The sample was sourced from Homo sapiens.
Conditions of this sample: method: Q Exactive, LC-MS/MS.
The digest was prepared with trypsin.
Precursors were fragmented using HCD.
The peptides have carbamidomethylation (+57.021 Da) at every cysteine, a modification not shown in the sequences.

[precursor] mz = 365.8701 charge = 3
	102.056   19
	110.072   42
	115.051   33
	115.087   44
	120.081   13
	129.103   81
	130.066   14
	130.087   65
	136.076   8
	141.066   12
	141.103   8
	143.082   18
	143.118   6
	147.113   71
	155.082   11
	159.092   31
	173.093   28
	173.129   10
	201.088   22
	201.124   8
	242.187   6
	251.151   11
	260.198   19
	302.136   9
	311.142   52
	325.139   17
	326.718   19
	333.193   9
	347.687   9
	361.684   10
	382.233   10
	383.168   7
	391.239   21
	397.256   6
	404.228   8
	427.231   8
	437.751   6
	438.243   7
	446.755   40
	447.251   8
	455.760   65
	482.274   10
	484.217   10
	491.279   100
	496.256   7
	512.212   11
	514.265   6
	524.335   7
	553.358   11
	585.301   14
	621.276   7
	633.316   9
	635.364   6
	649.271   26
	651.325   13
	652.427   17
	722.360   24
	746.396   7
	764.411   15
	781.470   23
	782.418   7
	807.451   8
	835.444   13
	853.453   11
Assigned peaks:
ion	m/z
y1	147.113
y2	260.198
y3	397.256
y4	553.358
y5	652.427
y5(2+)	326.718
y6	781.470
y6(2+)	391.239
y7(2+)	455.760
y8(2+)	491.279
b1	115.051
y1-H2O	129.103
y1-NH3	130.087
y2-H2O	242.187
y6-H2O(2+)	382.233
y7-H2O(2+)	446.755
y7-NH3(2+)	447.251
y8-H2O(2+)	482.274
int. AE-CO	173.093
int. AE	201.088
int. HL	251.151
int. EEVR	514.265
imm. E	102.056
imm. H	110.072
Best match: [Carbamyl]-AAEEVRHLK, 0.99
Mods: carbamylation on the N-terminus
Elemental formula: C46H78N16O15
Mass error: +4.8 ppm
Cleavages seen: 8 of 8
Protein match: Acyl-CoA-binding protein (DBI, P07108)
Residues: 9-17